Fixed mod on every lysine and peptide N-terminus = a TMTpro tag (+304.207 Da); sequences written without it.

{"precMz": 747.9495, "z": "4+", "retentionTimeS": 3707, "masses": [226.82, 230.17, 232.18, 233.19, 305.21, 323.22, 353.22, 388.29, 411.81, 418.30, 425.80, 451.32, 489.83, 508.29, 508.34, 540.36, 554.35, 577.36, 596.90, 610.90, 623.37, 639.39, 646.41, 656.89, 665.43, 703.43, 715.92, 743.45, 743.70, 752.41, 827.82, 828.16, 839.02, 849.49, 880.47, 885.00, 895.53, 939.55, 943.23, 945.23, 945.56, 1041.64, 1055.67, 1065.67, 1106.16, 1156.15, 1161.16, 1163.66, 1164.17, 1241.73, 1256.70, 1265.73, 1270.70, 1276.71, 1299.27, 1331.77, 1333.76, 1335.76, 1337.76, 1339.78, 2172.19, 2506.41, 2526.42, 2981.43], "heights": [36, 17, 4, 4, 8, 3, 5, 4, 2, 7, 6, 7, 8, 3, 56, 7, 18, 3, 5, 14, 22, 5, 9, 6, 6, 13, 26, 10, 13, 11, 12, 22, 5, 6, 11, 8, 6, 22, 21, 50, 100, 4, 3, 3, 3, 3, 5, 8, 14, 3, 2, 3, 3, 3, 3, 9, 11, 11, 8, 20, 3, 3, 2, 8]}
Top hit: LKQELANGTLKQEN(deam)GK
Assignment confidence: firm, 99%
Lower-ranked matches: none close
Modified residues: deamidation on N14 | Chemical formula: C107[13C]28H230N26[15N]8O39 | Measured neutral mass: 2987.769 Da | Order taken from the database: G8-L10
Ion assignments:
* 305.21 = cleaved tag
* 418.30 = b1
* 425.80 = b2²⁺
* 451.32 = y1
* 489.83 = b3²⁺
* 508.34 = y2
* 554.35 = b4²⁺
* 610.90 = b5²⁺
* 623.37 = y3
* 646.41 = b6²⁺
* 656.89 = y6²⁺
* 703.43 = b7²⁺
* 743.45 = p-H2O⁴⁺
* 743.70 = p-NH3⁴⁺
* 752.41 = y4
* 827.82 = b14³⁺
* 828.16 = b14³⁺ iso1
* 839.02 = b10²⁺
* 849.49 = y10²⁺
* 880.47 = y5
* 885.00 = y11²⁺

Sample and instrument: Peptides were produced with trypsin as the protease. The peptides were measured on Orbitrap Fusion Lumos.